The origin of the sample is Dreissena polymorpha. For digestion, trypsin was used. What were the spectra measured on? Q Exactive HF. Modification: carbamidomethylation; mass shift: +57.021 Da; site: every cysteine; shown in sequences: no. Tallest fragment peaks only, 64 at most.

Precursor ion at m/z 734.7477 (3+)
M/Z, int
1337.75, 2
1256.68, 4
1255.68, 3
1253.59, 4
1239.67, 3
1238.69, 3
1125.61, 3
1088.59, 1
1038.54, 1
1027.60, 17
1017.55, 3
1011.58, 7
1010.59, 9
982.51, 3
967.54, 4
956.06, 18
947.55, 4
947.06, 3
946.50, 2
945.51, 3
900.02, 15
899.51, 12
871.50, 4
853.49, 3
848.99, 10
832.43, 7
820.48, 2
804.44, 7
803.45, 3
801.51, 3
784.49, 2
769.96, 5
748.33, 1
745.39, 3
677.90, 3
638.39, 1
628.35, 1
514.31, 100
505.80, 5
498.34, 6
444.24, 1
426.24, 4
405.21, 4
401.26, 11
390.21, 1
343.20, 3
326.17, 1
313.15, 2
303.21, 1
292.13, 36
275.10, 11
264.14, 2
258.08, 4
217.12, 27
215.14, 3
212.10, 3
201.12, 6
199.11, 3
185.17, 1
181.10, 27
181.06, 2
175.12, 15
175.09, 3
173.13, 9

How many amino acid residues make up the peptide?
Number of residues: 19.

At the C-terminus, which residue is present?
Arginine, i.e. R.

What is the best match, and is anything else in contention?
YQLTGTALVIDPEFRPLLR
Confidence in the match: near certain, 99%

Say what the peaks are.
175.12: y1, 498.34: y4, 801.51: y6, 401.26: y6^2, 1027.60: y8, 514.31: y8^2, 628.35: y10^2, 677.90: y11^2, 769.96: y13^2, 820.48: y14^2, 848.99: y15^2, 899.51: y16^2, 956.06: y17^2, 292.13: b2, 405.21: b3, 784.49: y6-17, 1010.59: y8-17, 505.80: y8-17^2, 1125.61: y9-17, 1238.69: y10-17, 1337.75: y11-17, 947.06: y17-18^2, 947.55: y17-17^2, 1011.58: y18-17^2, 275.10: b2-17, 264.14: a2, 215.14: int LT, 326.17: int IDP, 343.20: int QLT, 900.02: y16^2+i